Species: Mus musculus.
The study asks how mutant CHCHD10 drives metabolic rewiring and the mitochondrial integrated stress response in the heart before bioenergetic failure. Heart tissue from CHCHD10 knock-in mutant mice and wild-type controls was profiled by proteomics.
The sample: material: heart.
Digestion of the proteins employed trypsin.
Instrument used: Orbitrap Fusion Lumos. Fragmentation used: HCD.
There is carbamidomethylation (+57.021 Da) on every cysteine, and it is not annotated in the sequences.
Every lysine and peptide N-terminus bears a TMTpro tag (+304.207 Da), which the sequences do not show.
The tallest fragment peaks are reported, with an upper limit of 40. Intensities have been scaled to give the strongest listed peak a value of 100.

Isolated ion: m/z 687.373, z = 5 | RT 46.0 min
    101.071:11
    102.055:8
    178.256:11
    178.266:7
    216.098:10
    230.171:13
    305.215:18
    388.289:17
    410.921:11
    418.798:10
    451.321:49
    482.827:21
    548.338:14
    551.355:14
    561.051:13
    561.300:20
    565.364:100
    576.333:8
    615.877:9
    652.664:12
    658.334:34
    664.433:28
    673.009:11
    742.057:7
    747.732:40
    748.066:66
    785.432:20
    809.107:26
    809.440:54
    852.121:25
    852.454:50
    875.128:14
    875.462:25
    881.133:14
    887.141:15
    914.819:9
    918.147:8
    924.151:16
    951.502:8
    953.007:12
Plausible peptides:
#1 KVQHELDEAEERAD[-18.0106]IAESQVNK	20%
#2 KVQHELD[-18.0106]EAEERADIAESQVNK	15%
#3 KVQHELDEAE[-18.0106]ERADIAESQVNK	10%
#4 KVQHELDEAEE[-18.0106]RADIAESQVNK	10%
Assignments, assuming the first:
m/z 101.071: immonium Q
m/z 102.055: immonium E
m/z 216.098: internal-SQ
m/z 305.215: whole tag
m/z 410.921: b5 3+
m/z 418.798: b2 2+
m/z 451.321: y1
m/z 482.827: b3 2+
m/z 548.338: y2-NH3
m/z 551.355: b4 2+
m/z 565.364: y2
m/z 615.877: b5 2+
m/z 664.433: y3
m/z 747.732: b14 3+
m/z 748.066: b14 3+ isotope
m/z 785.432: b15 3+
m/z 809.107: b16 3+
m/z 809.440: b16 3+ isotope
m/z 852.121: b17 3+
m/z 852.454: b17 3+ isotope
m/z 881.133: b18 3+